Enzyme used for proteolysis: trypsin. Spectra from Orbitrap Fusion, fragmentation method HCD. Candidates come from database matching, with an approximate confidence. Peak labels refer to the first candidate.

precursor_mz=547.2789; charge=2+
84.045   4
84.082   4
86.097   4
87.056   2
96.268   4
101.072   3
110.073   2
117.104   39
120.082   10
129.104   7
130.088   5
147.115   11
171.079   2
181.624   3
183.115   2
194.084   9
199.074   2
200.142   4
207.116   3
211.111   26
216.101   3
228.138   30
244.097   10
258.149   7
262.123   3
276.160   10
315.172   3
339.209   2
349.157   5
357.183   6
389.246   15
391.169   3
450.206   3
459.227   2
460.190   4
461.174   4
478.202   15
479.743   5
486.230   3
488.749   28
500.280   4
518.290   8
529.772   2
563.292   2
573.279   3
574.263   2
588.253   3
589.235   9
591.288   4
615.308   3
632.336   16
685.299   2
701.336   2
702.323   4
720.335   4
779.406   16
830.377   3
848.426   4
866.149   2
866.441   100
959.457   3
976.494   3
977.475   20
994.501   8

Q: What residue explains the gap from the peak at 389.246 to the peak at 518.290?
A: The difference is 129.044, which corresponds to glutamate (E), residue mass 129.043.

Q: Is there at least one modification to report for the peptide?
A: No.

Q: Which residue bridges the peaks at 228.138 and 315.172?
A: Observed difference: 87.034. Matching residue: serine (S). Residue mass: 87.032.

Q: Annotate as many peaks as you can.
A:
- y1, 147.115
- y2, 276.160
- y3, 389.246
- y4, 518.290
- y5, 632.336
- y6, 779.406
- y7, 866.441
- y8, 994.501
- b2, 228.138
- b3, 315.172
- y1-H2O, 129.104
- y1-NH3, 130.088
- y2-H2O, 258.149
- y4-H2O, 500.280
- y5-NH3, 615.308
- y7-H2O, 848.426
- y8-H2O, 976.494
- y8-NH3, 977.475
- y8-H2O^2, 488.749
- b2-NH3, 211.111
- a2, 200.142
- int QS, 216.101
- int NE, 244.097
- int FN, 262.123
- int SFN, 349.157
- int NEL, 357.183
- int FNE, 391.169
- int SFNE, 478.202
- int NELE, 486.230
- immonium E-H2O, 84.045
- immonium K-NH3, 84.082
- immonium L/I, 86.097
- immonium N, 87.056
- immonium Q, 101.072
- immonium F, 120.082

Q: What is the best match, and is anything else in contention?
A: VQSFNELEK, 99%

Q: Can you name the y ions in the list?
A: y1, y2, y3, y4, y5, y6, y7 and y8.

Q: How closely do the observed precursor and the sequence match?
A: m/z (calc) = 547.2798; error = -1.7 ppm.

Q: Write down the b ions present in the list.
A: b2 and b3.

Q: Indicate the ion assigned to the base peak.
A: mz=866.441; ion=y7; description=the last 7 residues (SFNELEK), charge 1+